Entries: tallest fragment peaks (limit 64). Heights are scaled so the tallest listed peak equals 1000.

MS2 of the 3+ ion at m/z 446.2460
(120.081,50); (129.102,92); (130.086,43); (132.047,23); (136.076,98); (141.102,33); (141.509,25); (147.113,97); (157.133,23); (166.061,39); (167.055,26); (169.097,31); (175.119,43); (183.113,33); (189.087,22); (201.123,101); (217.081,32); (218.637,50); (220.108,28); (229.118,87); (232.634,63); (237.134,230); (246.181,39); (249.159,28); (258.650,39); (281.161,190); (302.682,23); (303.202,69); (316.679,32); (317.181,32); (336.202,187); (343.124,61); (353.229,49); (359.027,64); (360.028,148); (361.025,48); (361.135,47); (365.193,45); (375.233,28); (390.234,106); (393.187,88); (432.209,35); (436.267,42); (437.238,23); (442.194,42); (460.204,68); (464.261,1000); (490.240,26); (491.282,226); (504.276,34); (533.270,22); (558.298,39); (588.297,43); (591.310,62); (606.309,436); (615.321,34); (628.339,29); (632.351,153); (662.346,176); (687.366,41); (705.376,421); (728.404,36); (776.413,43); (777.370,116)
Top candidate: VHVQPAVDTSGVK
Certainty: 0.99
Calculated monoisotopic mass: 1335.7147 Da; Precursor mass error: +1.1 ppm; Bonds covered: 11 of 12; From protein: Filamin-C (FLNC, Q14315); Protein positions: 1242-1254; Organism: Homo sapiens
Peak identities: y1-18 at 129.10, y1-17 at 130.09, int. PA-28 at 141.10, y1 at 147.11, int. PA at 169.10, int. TS at 189.09, int. DT at 217.08, b4(2+) at 232.63, b2 at 237.13, y2 at 246.18, b5(2+) at 281.16, y3 at 303.20, b6(2+) at 316.68, b3 at 336.20, int. DTSG at 361.14, int. HVQ at 365.19, y4 at 390.23, a4 at 436.27, y9(2+) at 437.24, b4 at 464.26, y5 at 491.28, y6-18 at 588.30, y6 at 606.31, b6-17 at 615.32, b6 at 632.35, y7-18 at 687.37, y7 at 705.38, y8 at 776.41

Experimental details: The origin of the sample is Homo sapiens. Sample details: strain: LX-2; material: hepatic stellate cell lysate (in vitro labeling); comparison: 10 µM DP-PT probe versus 10 µM DP-PT probe plus 50 µM DP. Enzyme: trypsin. Spectra from Q Exactive, fragmentation method HCD.